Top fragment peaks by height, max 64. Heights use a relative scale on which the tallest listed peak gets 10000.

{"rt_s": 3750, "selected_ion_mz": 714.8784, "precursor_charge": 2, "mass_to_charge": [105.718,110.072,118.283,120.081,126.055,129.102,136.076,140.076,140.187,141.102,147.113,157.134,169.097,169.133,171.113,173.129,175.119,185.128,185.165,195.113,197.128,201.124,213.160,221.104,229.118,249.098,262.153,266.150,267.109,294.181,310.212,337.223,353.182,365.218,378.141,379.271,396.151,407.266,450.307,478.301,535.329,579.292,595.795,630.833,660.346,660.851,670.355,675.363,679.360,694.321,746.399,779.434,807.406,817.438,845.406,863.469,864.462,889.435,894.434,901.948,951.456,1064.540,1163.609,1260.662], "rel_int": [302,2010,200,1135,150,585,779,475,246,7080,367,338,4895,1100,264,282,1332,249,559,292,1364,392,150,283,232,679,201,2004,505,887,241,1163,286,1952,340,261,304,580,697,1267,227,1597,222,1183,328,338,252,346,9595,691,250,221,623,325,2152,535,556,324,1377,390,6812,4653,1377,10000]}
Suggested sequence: APPVIGSIDMSVSR (firm)
Modifications: none | Theoretical neutral mass: 1427.7442 Da | Precursor mass error: -1.4 ppm | Species: Paracoccus denitrificans | Precursor neutral mass: 1427.742 Da
Assignments: a2 141.102, b2 169.097, internal PV-CO 169.133, internal IG 171.113, internal SI-CO 173.129, y1 175.119, internal VI-CO 185.165, internal PP 195.113, internal PV 197.128, internal SI 201.124, internal VI 213.160, internal ID 229.118, y2 262.153, b3 266.150, internal PPV 294.181, internal PVI 310.212, a4 337.223, b4 365.218, internal PPVI 407.266, a5 450.307, b5 478.301, b6 535.329, y5 579.292, y12^2+ 630.833, y13-H2O^2+ 670.355, y13^2+ 679.360, y6 694.321, y7 807.406, y8 894.434, y9 951.456, y10 1064.540, y11 1163.609, y12 1260.662

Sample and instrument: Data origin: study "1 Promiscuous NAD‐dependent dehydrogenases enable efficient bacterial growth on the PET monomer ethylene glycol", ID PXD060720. The sample is from Paracoccus denitrificans SD1. Sample conditions: material: cells. Protease for the digest: trypsin. Instrument used: Orbitrap Exploris 480. Fragmentation used: HCD.